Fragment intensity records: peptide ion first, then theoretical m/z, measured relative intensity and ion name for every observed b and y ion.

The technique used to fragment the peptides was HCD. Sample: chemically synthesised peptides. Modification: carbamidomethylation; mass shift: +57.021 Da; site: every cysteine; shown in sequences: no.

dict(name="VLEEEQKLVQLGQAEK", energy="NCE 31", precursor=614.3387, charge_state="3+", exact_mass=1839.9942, ions=[(147.113, 6, "y1"), (213.160, 35, "b2"), (276.155, 5, "y2"), (342.202, 4, "b3"), (347.193, 7, "y3"), (387.211, 1, "y7++"), (428.724, 2, "b7++"), (436.745, 2, "y8++"), (475.251, 3, "y4"), (485.266, 1, "b8++"), (532.273, 27, "y5"), (557.335, 4, "y10++"), (600.288, 1, "b5"), (621.364, 8, "y11++"), (645.357, 23, "y6"), (685.886, 10, "y12++"), (728.346, 3, "b6"), (750.407, 31, "y13++"), (773.415, 25, "y7"), (814.928, 100, "y14++"), (856.441, 9, "b7"), (871.470, 36, "y15++"), (872.484, 25, "y8"), (969.525, 9, "b8"), (985.568, 19, "y9"), (1068.594, 2, "b9"), (1113.663, 6, "y10"), (1196.652, 1, "b10"), (1241.721, 2, "y11"), (1370.764, 1, "y12")])

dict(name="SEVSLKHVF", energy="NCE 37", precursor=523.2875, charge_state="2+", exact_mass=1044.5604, ions=[(166.086, 19, "y1"), (217.082, 100, "b2"), (265.155, 8, "y2"), (316.150, 7, "b3"), (365.716, 6, "y6++"), (391.214, 4, "b7++"), (402.214, 40, "y3"), (415.250, 4, "y7++"), (440.748, 2, "b8++"), (530.309, 12, "y4"), (643.393, 6, "y5"), (730.425, 23, "y6"), (781.420, 3, "b7"), (829.493, 12, "y7")])

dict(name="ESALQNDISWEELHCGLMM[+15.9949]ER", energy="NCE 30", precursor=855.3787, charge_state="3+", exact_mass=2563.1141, ions=[(175.119, 17, "y1"), (217.082, 10, "b2"), (288.119, 72, "b3"), (304.162, 5, "y2"), (401.203, 18, "b4"), (451.197, 12, "y3"), (525.220, 16, "y8++"), (529.262, 3, "b5"), (581.762, 15, "y9++"), (582.237, 15, "y4"), (646.283, 15, "y10++"), (695.321, 4, "y5"), (710.805, 25, "y11++"), (752.343, 27, "y6"), (803.844, 31, "y12++"), (847.360, 100, "y13++"), (903.902, 46, "y14++"), (912.374, 57, "y7"), (961.416, 35, "y15++"), (1018.437, 82, "y16++"), (1049.432, 47, "y8"), (1082.466, 34, "y17++"), (1139.008, 11, "y18++"), (1162.517, 17, "y9"), (1174.527, 5, "y19++"), (1291.559, 14, "y10"), (1420.602, 12, "y11"), (1693.713, 5, "y13")])

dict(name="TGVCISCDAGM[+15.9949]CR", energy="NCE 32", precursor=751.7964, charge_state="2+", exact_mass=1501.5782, ions=[(159.076, 12, "b2"), (175.119, 3, "y1"), (258.145, 20, "b3"), (335.150, 6, "y2"), (418.175, 28, "b4"), (443.154, 1, "y7++"), (482.185, 3, "y3"), (486.670, 1, "y8++"), (531.260, 5, "b5"), (539.206, 14, "y4"), (543.212, 1, "y9++"), (610.244, 22, "y5"), (618.292, 1, "b6"), (623.228, 7, "y10++"), (672.762, 1, "y11++"), (725.271, 15, "y6"), (778.322, 1, "b7"), (885.301, 23, "y7"), (893.349, 1, "b8"), (964.386, 1, "b9"), (972.333, 100, "y8"), (1021.408, 22, "b10"), (1085.417, 29, "y9"), (1245.448, 21, "y10"), (1344.516, 1, "y11")])

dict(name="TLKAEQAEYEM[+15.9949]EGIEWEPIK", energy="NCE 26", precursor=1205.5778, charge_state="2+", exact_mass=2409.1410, ions=[(343.234, 18, "b3"), (357.250, 100, "y3"), (414.271, 41, "b4"), (486.292, 23, "y4"), (543.314, 38, "b5"), (671.372, 18, "b6"), (672.372, 38, "y5"), (742.409, 25, "b7"), (801.414, 35, "y6"), (871.452, 17, "b8"), (971.520, 24, "y8"), (1034.515, 32, "b9"), (1075.983, 20, "b18++"), (1098.512, 68, "y18++"), (1100.562, 24, "y9"), (1163.558, 29, "b10"), (1247.598, 26, "y10"), (1376.640, 27, "y11"), (1439.636, 20, "b12"), (1539.704, 29, "y12"), (1609.741, 27, "b14"), (1668.746, 40, "y13"), (1739.783, 35, "y14")])

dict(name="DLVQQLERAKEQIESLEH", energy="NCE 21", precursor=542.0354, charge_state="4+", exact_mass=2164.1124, ions=[(156.077, 2, "y1"), (229.118, 18, "b2"), (328.187, 5, "b3"), (456.245, 1, "b4"), (490.251, 2, "y12+++"), (527.946, 1, "y13+++"), (570.632, 7, "y14+++"), (613.318, 44, "y15+++"), (646.341, 100, "y16+++"), (719.886, 1, "b12++")])

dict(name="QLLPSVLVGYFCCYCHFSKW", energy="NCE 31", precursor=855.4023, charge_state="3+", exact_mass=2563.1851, ions=[(205.097, 17, "y1"), (242.150, 100, "b2"), (333.192, 16, "y2"), (355.234, 86, "b3"), (420.224, 16, "y3"), (567.293, 15, "y4"), (704.352, 17, "y5"), (747.791, 10, "y10++"), (857.834, 24, "y12++"), (864.382, 14, "y6"), (907.368, 25, "y13++"), (963.910, 16, "y14++"), (1013.444, 11, "y15++"), (1027.445, 10, "y7"), (1056.960, 4, "y16++"), (1105.486, 41, "y17++"), (1162.028, 9, "y18++"), (1187.476, 12, "y8"), (1347.507, 20, "y9"), (1494.575, 13, "y10"), (1714.660, 15, "y12")])

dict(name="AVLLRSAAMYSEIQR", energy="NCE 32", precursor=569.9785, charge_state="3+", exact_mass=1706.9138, ions=[(171.113, 15, "b2"), (175.119, 13, "y1"), (416.262, 19, "y3"), (545.304, 20, "y4"), (632.336, 64, "y5"), (646.837, 4, "b12++"), (656.327, 4, "y11++"), (711.451, 4, "b7"), (712.869, 26, "y12++"), (769.411, 100, "y13++"), (782.488, 38, "b8"), (795.400, 43, "y6"), (913.529, 44, "b9"), (926.440, 4, "y7"), (1076.592, 4, "b10")])

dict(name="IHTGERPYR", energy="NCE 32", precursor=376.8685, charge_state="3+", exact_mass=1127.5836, ions=[(175.119, 15, "y1"), (218.121, 2, "y3++"), (251.150, 17, "b2"), (296.172, 9, "y4++"), (338.182, 2, "y2"), (360.693, 1, "y5++"), (389.204, 19, "y6++"), (435.235, 26, "y3"), (439.728, 100, "y7++"), (508.257, 34, "y8++"), (591.336, 1, "y4"), (777.400, 1, "y6"), (878.448, 2, "y7")])

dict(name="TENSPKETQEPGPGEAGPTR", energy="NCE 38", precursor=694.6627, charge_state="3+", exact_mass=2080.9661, ions=[(175.119, 10, "y1"), (373.219, 9, "y3"), (392.701, 58, "y8++"), (421.212, 15, "y9++"), (430.241, 31, "y4"), (432.173, 8, "b4"), (469.738, 42, "y10++"), (501.278, 55, "y5"), (529.225, 4, "b5"), (598.289, 3, "y12++"), (630.321, 18, "y6"), (687.342, 52, "y7"), (713.334, 29, "y14++"), (784.395, 55, "y8"), (786.363, 12, "b7"), (791.355, 3, "b15++"), (841.416, 64, "y9"), (869.424, 6, "y17++"), (887.411, 10, "b8"), (938.469, 100, "y10"), (1015.469, 6, "b9"), (1067.512, 4, "y11"), (1144.512, 9, "b10")])

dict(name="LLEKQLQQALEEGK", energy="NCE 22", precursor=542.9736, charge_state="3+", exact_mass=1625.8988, ions=[(147.113, 4, "y1"), (204.134, 3, "y2"), (227.175, 33, "b2"), (333.177, 4, "y3"), (356.218, 2, "b3"), (387.703, 5, "y7++"), (427.261, 13, "b7++"), (451.733, 4, "y8++"), (462.219, 9, "y4"), (491.290, 9, "b8++"), (508.275, 2, "y9++"), (526.809, 10, "b9++"), (572.304, 1, "y10++"), (575.304, 19, "y5"), (583.351, 2, "b10++"), (612.372, 2, "b5"), (636.351, 11, "y11++"), (646.341, 19, "y6"), (647.872, 2, "b11++"), (700.873, 100, "y12++"), (712.393, 2, "b12++"), (725.456, 6, "b6"), (757.415, 34, "y13++"), (774.399, 20, "y7"), (853.514, 5, "b7"), (902.458, 2, "y8"), (1052.610, 1, "b9")])

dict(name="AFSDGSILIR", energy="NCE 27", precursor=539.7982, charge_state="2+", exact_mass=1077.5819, ions=[(175.119, 7, "y1"), (219.113, 48, "b2"), (288.203, 6, "y2"), (306.145, 8, "b3"), (329.716, 1, "y6++"), (387.229, 1, "y7++"), (401.287, 11, "y3"), (421.172, 3, "b4"), (430.745, 3, "y8++"), (478.193, 1, "b5"), (504.280, 7, "y9++"), (514.371, 8, "y4"), (565.225, 1, "b6"), (601.403, 8, "y5"), (658.425, 25, "y6"), (678.309, 1, "b7"), (773.452, 21, "y7"), (791.393, 1, "b8"), (860.484, 100, "y8"), (904.477, 1, "b9"), (1007.552, 1, "y9")])

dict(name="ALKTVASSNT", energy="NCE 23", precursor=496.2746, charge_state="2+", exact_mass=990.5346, ions=[(120.066, 64, "y1"), (185.128, 76, "b2"), (234.108, 46, "y2"), (313.223, 17, "b3"), (321.140, 13, "y3"), (336.208, 6, "b7++"), (379.724, 3, "b8++"), (408.173, 31, "y4"), (414.271, 15, "b4"), (436.745, 17, "b9++"), (460.756, 5, "y9++"), (479.210, 31, "y5"), (513.340, 56, "b5"), (578.278, 4, "y6"), (584.377, 100, "b6"), (671.409, 44, "b7"), (679.326, 22, "y7"), (758.441, 71, "b8"), (807.421, 96, "y8"), (872.484, 42, "b9"), (920.505, 4, "y9")])

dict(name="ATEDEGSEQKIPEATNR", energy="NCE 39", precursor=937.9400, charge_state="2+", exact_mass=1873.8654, ions=[(173.092, 10, "b2"), (175.119, 12, "y1"), (289.162, 2, "y2"), (302.135, 1, "b3"), (390.210, 5, "y3"), (417.162, 4, "b4"), (461.247, 24, "y4"), (546.204, 1, "b5"), (590.289, 3, "y5"), (603.226, 1, "b6"), (687.342, 100, "y6"), (690.258, 1, "b7"), (800.426, 23, "y7"), (819.300, 1, "b8"), (928.521, 12, "y8"), (1056.580, 8, "y9"), (1185.622, 3, "y10"), (1188.538, 1, "b11"), (1272.654, 3, "y11"), (1329.676, 8, "y12"), (1573.745, 1, "y14")])